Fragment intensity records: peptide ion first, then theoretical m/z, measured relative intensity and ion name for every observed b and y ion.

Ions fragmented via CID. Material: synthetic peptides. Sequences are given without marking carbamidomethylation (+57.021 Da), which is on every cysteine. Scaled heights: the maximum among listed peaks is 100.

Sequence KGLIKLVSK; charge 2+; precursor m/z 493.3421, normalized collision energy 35
147.113   2 y1
186.124   4 b2
234.145   13 y2
270.697   2 b5^2+
299.208   7 b3
327.239   7 b6^2+
333.213   9 y3
344.242   4 y6^2+
376.773   11 b7^2+
400.784   9 y7^2+
412.292   13 b4
420.289   18 b8^2+
429.295   60 y8^2+
446.297   13 y4
540.387   9 b5
574.392   18 y5
653.471   9 b6
687.476   11 y6
752.539   33 b7
800.560   11 y7
839.571   31 b8
857.582   100 y8

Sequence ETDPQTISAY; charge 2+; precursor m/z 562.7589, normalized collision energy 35
182.081   22 y1
231.098   1 b2
253.118   6 y2
340.150   40 y3
346.124   2 b3
443.177   1 b4
453.234   8 y4
554.282   44 y5
571.236   5 b5
672.284   9 b6
682.341   1 y6
779.393   3 y7
785.368   100 b7
872.400   9 b8
943.437   29 b9

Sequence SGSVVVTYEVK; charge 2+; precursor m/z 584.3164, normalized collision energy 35
232.093   5 b3
246.181   4 y2
331.161   17 b4
375.224   5 y3
419.239   1 y7^2+
430.230   33 b5
468.774   2 y8^2+
512.290   9 y9^2+
529.298   20 b6
538.287   26 y4
540.800   3 y10^2+
630.346   10 b7
639.335   40 y5
738.403   98 y6
793.409   3 b8
837.472   100 y7
922.452   4 b9
936.540   8 y8
1021.520   8 b10
1023.572   3 y9

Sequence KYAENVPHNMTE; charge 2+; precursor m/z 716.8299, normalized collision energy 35
249.108   4 y2
292.166   2 b2
363.203   2 b3
364.655   1 y6^2+
380.149   2 y3
414.189   4 y7^2+
470.238   8 b8^2+
492.245   5 b4
494.192   5 y4
527.259   50 b9^2+
571.251   4 y10^2+
592.779   37 b10^2+
606.288   2 b5
631.250   8 y5
643.303   42 b11^2+
652.782   8 y11^2+
705.357   50 b6
728.303   100 y6
802.409   5 b7
827.372   8 y7
939.468   24 b8
941.415   10 y8
1053.511   11 b9
1070.457   6 y9
1141.494   12 y10
1184.552   5 b10
1304.558   14 y11

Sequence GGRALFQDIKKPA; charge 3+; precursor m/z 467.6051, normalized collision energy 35
187.108   23 y2
222.152   4 y4^2+
228.140   4 b5^2+
271.151   4 b3
278.694   80 y5^2+
301.674   13 b6^2+
315.203   42 y3
336.208   10 y6^2+
342.188   20 b4
365.703   8 b7^2+
400.237   11 y7^2+
423.217   13 b8^2+
443.298   100 y4
455.272   44 b5
473.771   3 y8^2+
479.759   1 b9^2+
530.313   13 y9^2+
543.806   7 b10^2+
556.382   15 y5
565.832   15 y10^2+
602.341   44 b6
607.854   31 b11^2+
643.883   11 y11^2+
656.380   4 b12^2+
671.409   27 y6
672.393   11 y12^2+
730.399   10 b7
799.467   4 y7
845.426   54 b8
958.510   10 b9
1086.605   4 b10

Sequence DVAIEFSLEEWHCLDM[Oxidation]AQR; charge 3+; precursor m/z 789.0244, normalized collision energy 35
286.140   8 b3
374.215   1 y3
399.224   6 b4
521.250   2 y4
523.729   5 y8^2+
528.266   4 b5
616.769   3 y9^2+
636.277   4 y5
675.335   5 b6
681.290   10 y10^2+
745.811   10 y11^2+
762.367   3 b7
802.353   7 y12^2+
845.869   19 y13^2+
875.451   3 b8
909.392   1 y7
919.403   39 y14^2+
922.912   2 b15^2+
983.925   89 y15^2+
996.429   2 b16^2+
1004.494   6 b9
1031.948   2 b17^2+
1040.467   39 y16^2+
1075.985   100 y17^2+
1095.977   3 b18^2+
1133.536   1 b10

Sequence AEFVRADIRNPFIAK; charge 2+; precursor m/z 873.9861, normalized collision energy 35
575.355   6 y5
586.812   3 b10^2+
603.325   5 b5
689.398   3 y6
700.412   3 y12^2+
708.873   5 b12^2+
765.415   11 b13^2+
773.946   35 y13^2+
789.389   100 b7
800.933   15 b14^2+
838.468   2 y14^2+
845.499   52 y7
902.473   2 b8
958.583   80 y8
1058.574   3 b9
1073.610   2 y9
1144.647   5 y10
1172.617   5 b10